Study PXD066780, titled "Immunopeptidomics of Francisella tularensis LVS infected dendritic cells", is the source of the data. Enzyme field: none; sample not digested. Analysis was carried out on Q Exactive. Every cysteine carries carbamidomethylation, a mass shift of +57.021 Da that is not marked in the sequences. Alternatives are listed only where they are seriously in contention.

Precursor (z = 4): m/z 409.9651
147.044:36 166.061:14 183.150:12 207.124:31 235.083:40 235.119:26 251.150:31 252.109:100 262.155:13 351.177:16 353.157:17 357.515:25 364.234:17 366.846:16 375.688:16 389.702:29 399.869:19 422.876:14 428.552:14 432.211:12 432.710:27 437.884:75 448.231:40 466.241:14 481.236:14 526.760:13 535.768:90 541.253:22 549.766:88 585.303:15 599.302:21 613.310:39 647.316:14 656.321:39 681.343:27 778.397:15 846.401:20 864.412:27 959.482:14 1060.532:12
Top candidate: NHTLFHNPHVNPLP
ID confidence: 99%
Mods: none
Matched intensity: 64%
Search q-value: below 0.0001
Measured neutral mass: 1635.831 Da
Residues the ladder does not order: N1-H2, P12-P14
Peak labels:
147.044 36 ?
166.061 14 ?
183.150 12 ?
207.124 31 PH-CO internal
235.083 40 b2-NH3+
235.119 26 PH internal
251.150 31 ?
252.109 100 b2+
262.155 13 ?
351.177 16 HVN internal
353.157 17 b3+
357.515 25 ?
364.234 17 ?
366.846 16 b9+++
375.688 16 b6++
389.702 29 ?
399.869 19 b10+++
422.876 14 ?
428.552 14 ?
432.211 12 ?
432.710 27 b7++
437.884 75 b11+++
448.231 40 b4-H2O+
466.241 14 b4+
481.236 14 b8++
526.760 13 ?
535.768 90 ?
541.253 22 b9-NH3++
549.766 88 b9++
585.303 15 ?
599.302 21 b10++
613.310 39 b5+
647.316 14 b11-H2O++
656.321 39 b11++
681.343 27 ?
778.397 15 ?
846.401 20 b7-H2O+
864.412 27 b7+
959.482 14 ?
1060.532 12 ?